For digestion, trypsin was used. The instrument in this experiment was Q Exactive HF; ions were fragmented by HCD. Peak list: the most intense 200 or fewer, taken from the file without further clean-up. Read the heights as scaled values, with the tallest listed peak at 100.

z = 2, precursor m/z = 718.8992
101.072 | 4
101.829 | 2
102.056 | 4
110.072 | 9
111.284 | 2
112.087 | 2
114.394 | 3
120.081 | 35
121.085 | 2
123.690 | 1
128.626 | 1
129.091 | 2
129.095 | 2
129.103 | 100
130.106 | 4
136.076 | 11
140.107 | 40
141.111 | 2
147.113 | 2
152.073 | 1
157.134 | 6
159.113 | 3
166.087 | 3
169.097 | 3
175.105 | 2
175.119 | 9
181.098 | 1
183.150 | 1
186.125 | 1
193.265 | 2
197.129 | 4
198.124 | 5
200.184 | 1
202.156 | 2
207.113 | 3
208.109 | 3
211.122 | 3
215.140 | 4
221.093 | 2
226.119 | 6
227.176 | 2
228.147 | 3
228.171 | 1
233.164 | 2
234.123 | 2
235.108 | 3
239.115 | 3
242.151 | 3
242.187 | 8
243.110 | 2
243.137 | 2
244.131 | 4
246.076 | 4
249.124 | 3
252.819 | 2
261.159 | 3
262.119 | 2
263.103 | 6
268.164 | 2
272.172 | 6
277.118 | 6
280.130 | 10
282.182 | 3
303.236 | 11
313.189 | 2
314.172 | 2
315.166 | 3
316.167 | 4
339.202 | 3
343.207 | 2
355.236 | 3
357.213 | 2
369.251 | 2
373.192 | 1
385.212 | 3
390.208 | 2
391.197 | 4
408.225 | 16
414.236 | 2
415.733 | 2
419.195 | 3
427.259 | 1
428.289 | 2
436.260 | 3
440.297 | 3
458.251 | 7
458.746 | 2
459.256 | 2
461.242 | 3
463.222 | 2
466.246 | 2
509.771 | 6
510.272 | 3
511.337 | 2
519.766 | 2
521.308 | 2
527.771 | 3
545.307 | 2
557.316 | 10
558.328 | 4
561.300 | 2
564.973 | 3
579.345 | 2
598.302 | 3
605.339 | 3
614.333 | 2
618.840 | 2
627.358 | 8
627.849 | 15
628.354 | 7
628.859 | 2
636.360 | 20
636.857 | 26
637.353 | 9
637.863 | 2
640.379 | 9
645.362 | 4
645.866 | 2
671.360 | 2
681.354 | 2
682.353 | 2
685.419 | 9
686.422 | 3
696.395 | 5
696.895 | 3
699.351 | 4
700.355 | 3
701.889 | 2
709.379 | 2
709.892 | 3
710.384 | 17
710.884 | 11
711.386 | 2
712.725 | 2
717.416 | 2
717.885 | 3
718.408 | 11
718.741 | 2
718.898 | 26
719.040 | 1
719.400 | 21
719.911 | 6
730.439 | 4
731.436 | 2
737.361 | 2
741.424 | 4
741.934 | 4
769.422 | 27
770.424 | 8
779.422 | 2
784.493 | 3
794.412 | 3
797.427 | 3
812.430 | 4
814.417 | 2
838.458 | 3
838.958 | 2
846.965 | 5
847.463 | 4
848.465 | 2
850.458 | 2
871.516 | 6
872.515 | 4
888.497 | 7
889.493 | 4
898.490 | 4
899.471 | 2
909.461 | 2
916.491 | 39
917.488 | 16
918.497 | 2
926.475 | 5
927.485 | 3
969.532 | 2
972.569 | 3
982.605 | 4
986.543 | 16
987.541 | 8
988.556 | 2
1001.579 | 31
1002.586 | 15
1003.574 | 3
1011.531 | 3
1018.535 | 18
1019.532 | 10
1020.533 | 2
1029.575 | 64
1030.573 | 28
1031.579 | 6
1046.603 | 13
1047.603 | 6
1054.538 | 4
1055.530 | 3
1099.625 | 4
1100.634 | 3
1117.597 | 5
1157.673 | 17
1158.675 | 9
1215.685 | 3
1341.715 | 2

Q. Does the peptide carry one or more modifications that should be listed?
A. No modification to report.

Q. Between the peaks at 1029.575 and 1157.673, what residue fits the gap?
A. They sit 128.098 apart, and that matches lysine (K) (residue mass 128.095).

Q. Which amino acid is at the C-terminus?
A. F (phenylalanine).

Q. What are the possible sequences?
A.
* ARIVAEEFLKNF [99%]

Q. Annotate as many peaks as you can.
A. 166.087 y1+ +F, 280.130 y2+ +N, 408.225 y3+ +K, 521.308 y4+ +L, 797.427 y6+ +EF, 926.475 y7+ +E, 605.339 y10++ +IVA, 228.147 b2+ +AR, 440.297 b4+ +IV, 511.337 b5+ +A, 640.379 b6+ +E, 769.422 b7+ +E, 385.212 b7++, 916.491 b8+ +F, 458.746 b8++, 1029.575 b9+ +L, 1157.673 b10+ +K, 579.345 b10++, 636.360 b11++ +N, 262.119 y2-H2O+, 263.103 y2-NH3+, 391.197 y3-NH3+, 779.422 y6-H2O+, 390.208 y6-H2O++, 211.122 b2-NH3+, 898.490 b8-H2O+, 899.471 b8-NH3+, 627.358 b11-H2O++, 627.849 b11-NH3++, 741.424 a7+, 888.497 a8+, 1001.579 a9+, 709.892 precursor-H2O++, 710.384 precursor-NH3++, 718.898 precursor++, 102.056 imm. E, 112.087 imm. R-NH3, 120.081 imm. F, 121.085 imm. F iso1, 628.354 b11-NH3++ iso1, 628.859 b11-NH3++ iso2, 636.857 b11++ iso1, 637.353 b11++ iso2, 710.884 precursor-NH3++ iso1, 711.386 precursor-NH3++ iso2, 719.400 precursor++ iso1, 770.424 b7+ iso1, 889.493 a8+ iso1, 917.488 b8+ iso1, 918.497 b8+ iso2, 927.485 y7+ iso1, 1002.586 a9+ iso1, 1030.573 b9+ iso1, 1031.579 b9+ iso2, 1158.675 b10+ iso1

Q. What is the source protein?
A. Actin-related protein 2/3 complex subunit 4 (ARPC4, P59998), residues 157 to 168.